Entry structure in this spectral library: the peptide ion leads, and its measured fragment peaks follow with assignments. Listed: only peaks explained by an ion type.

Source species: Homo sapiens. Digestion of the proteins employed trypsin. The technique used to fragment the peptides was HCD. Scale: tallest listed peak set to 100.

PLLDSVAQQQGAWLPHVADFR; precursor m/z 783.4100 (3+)
[
m/z: 101.072 rel: 5.9 label: Imm-Q
m/z: 110.072 rel: 2.9 label: Imm-H
m/z: 120.081 rel: 6.3 label: Imm-F
m/z: 159.092 rel: 26.1 label: Imm-W
m/z: 175.120 rel: 6.6 label: y1
m/z: 183.150 rel: 44.4 label: a2
m/z: 200.104 rel: 4.6 label: AQ internal
m/z: 211.145 rel: 43.0 label: b2
m/z: 235.119 rel: 7.5 label: PH internal
m/z: 257.125 rel: 7.4 label: QQ internal
m/z: 284.125 rel: 3.7 label: DSV-H2O internal
m/z: 302.135 rel: 2.9 label: DSV internal
m/z: 315.146 rel: 2.9 label: GAW internal
m/z: 316.150 rel: 3.2 label: LDS internal
m/z: 322.188 rel: 68.5 label: y2
m/z: 324.229 rel: 10.4 label: b3
m/z: 328.162 rel: 3.1 label: AQQ internal
m/z: 372.693 rel: 7.9 label: y6^2
m/z: 373.172 rel: 2.8 label: DSVA internal
m/z: 421.219 rel: 19.4 label: y7^2
m/z: 437.215 rel: 3.8 label: y3
m/z: 439.256 rel: 21.5 label: b4
m/z: 477.762 rel: 3.1 label: y8^2
m/z: 508.247 rel: 11.0 label: y4
m/z: 520.252 rel: 9.2 label: PHVAD internal
m/z: 526.287 rel: 7.1 label: b5
m/z: 597.365 rel: 3.6 label: a6
m/z: 607.324 rel: 7.9 label: y5
m/z: 625.355 rel: 7.9 label: b6
m/z: 696.393 rel: 5.1 label: b7
m/z: 744.379 rel: 7.3 label: y6
m/z: 818.409 rel: 4.4 label: y14-NH3^2
m/z: 841.432 rel: 100.0 label: y7
m/z: 862.440 rel: 8.1 label: y15^2
m/z: 912.470 rel: 2.9 label: b17-NH3^2
m/z: 952.509 rel: 3.4 label: b9
m/z: 954.518 rel: 17.2 label: y8
m/z: 1013.002 rel: 3.5 label: y18^2
m/z: 1013.499 rel: 5.2 label: y18^2 isotope
m/z: 1069.545 rel: 7.1 label: y19^2
m/z: 1140.597 rel: 13.7 label: y9
m/z: 1208.630 rel: 7.8 label: b12
m/z: 1211.630 rel: 4.6 label: y10
m/z: 1268.655 rel: 14.3 label: y11
m/z: 1396.718 rel: 5.7 label: y12
]
Match probability: 99%

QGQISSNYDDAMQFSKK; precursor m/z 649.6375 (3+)
[
m/z: 136.076 rel: 38.7 label: Imm-Y
m/z: 147.113 rel: 17.1 label: y1
m/z: 168.077 rel: 8.5 label: b2-H2O
m/z: 169.061 rel: 10.3 label: b2-NH3
m/z: 186.088 rel: 28.2 label: b2
m/z: 201.124 rel: 9.8 label: IS internal
m/z: 202.082 rel: 8.1 label: SN internal
m/z: 275.208 rel: 9.4 label: y2
m/z: 289.115 rel: 8.1 label: SSN internal
m/z: 296.135 rel: 8.5 label: b3-H2O
m/z: 297.119 rel: 100.0 label: b3-NH3
m/z: 314.145 rel: 19.1 label: b3
m/z: 362.241 rel: 13.0 label: y3
m/z: 409.221 rel: 15.3 label: b4-H2O
m/z: 509.310 rel: 25.5 label: y4
m/z: 583.287 rel: 8.3 label: b6-H2O
m/z: 616.789 rel: 11.4 label: y10^2
m/z: 620.342 rel: 12.5 label: y5-NH3
m/z: 637.369 rel: 21.4 label: y5
m/z: 643.966 rel: 19.5 label: precursor-NH3^3
m/z: 673.809 rel: 11.4 label: y11^2
m/z: 697.329 rel: 30.3 label: b7-H2O
m/z: 717.323 rel: 23.6 label: y12^2
m/z: 752.333 rel: 10.8 label: y13-NH3^2
m/z: 760.839 rel: 57.8 label: y13^2
m/z: 768.411 rel: 34.3 label: y6
m/z: 817.381 rel: 14.4 label: y14^2
m/z: 839.445 rel: 33.0 label: y7
m/z: 954.473 rel: 44.9 label: y8
m/z: 1069.497 rel: 62.9 label: y9
m/z: 1090.442 rel: 12.5 label: b10-H2O
m/z: 1161.477 rel: 8.9 label: b11-H2O
m/z: 1232.563 rel: 21.6 label: y10
m/z: 1520.663 rel: 7.4 label: y13
]
Match probability: 99%

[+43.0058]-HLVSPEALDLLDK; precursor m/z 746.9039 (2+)
[
m/z: 110.072 rel: 36.8 label: Imm-H
m/z: 129.103 rel: 17.7 label: y1-H2O
m/z: 130.087 rel: 9.9 label: y1-NH3
m/z: 147.113 rel: 13.6 label: y1
m/z: 153.077 rel: 34.4 label: a1
m/z: 181.072 rel: 78.5 label: b1
m/z: 262.140 rel: 17.1 label: y2
m/z: 266.162 rel: 7.9 label: a2
m/z: 294.156 rel: 100.0 label: b2
m/z: 298.140 rel: 5.7 label: PEA internal
m/z: 365.230 rel: 6.0 label: a3
m/z: 375.224 rel: 7.4 label: y3
m/z: 393.225 rel: 20.0 label: b3
m/z: 411.225 rel: 5.6 label: PEAL internal
m/z: 462.246 rel: 7.0 label: b4-H2O
m/z: 480.257 rel: 9.8 label: b4
m/z: 488.309 rel: 17.8 label: y4
m/z: 526.250 rel: 9.9 label: PEALD internal
m/z: 603.337 rel: 11.7 label: y5
m/z: 639.336 rel: 5.3 label: PEALDL internal
m/z: 716.425 rel: 7.3 label: y6
m/z: 787.460 rel: 8.8 label: y7
m/z: 1013.552 rel: 51.7 label: y9
m/z: 1100.584 rel: 75.1 label: y10
m/z: 1199.653 rel: 51.7 label: y11
m/z: 1312.739 rel: 21.3 label: y12
]
Match probability: 99%